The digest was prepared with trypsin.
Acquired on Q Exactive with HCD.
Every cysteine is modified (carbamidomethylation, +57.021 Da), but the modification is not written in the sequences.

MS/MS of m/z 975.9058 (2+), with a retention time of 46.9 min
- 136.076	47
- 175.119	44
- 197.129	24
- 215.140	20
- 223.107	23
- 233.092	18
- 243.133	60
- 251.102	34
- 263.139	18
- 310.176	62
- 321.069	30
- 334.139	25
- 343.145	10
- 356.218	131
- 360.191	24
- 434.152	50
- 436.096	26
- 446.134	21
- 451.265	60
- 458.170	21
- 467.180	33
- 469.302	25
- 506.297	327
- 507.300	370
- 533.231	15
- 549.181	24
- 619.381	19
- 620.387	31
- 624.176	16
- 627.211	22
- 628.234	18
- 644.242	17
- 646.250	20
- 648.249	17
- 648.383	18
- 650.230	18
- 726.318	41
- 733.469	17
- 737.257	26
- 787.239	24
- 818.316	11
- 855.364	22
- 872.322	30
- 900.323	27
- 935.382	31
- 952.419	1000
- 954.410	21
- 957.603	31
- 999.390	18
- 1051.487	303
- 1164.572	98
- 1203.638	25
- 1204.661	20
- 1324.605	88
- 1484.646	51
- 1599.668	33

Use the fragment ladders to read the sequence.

From precursor m/z 975.9058 and charge 2+, the neutral mass comes to 1949.797 Da.

y ladder (C-terminus first), start = water + proton (19.018):
y1 175.119: +156.101 = R
y3 451.265: +276.146 = tentatively L/I + Y, order unknown
y5 726.318: +275.053 = tentatively C(+57.02) + D, order unknown
y6 855.364: +129.046 = E
y7 952.419: +97.055 = P
y8 1051.487: +99.068 = V
y9 1164.572: +113.085 = L/I
y10 1324.605: +160.033 = C(+57.02)
y11 1484.646: +160.041 = C(+57.02)
y12 1599.668: +115.022 = D
Remainder from the last y ion to MH+: 351.14 = a stretch of undetermined residues

b series, read from the N-terminus, starting from a proton (1.007):
b2 251.102: +250.095 = tentatively S + Y, order unknown
b4 467.180: +216.078 = tentatively D + T, or E + S, order unknown
b5 627.211: +160.031 = C(+57.02)
b6 787.239: +160.028 = C(+57.02)
b7 900.323: +113.084 = L/I
b8 999.390: +99.067 = V

Joining the ladders at b 251.102 and y 1599.668: 101.04 = T

Sequence with mass gaps: {250.095}TDCCLVPE{275.053}{276.146}R. Any L could be I.

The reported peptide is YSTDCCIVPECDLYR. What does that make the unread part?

250.095 = YS (calculated 250.095)
275.053 = C[Carbamidomethyl]D (calculated 275.058)
276.146 = LY (calculated 276.147)
The peptide's calculated mass is 1949.796 Da.

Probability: 0.99
Peak labels: 175.119 is y1 | 451.265 is y3 | 726.318 is y5 | 855.364 is y6 | 952.419 is y7 | 1051.487 is y8 | 1164.572 is y9 | 1324.605 is y10 | 1484.646 is y11 | 1599.668 is y12 | 251.102 is b2 | 467.180 is b4 | 627.211 is b5 | 787.239 is b6 | 900.323 is b7 | 999.390 is b8 | 935.382 is y7-NH3 | 233.092 is b2-H2O | 334.139 is b3-H2O | 223.107 is a2 | 872.322 is a7 | 197.129 is internal VP | 321.069 is internal CC | 434.152 is internal CCI | 436.096 is internal DCC | 549.181 is internal DCCI | 136.076 is imm Y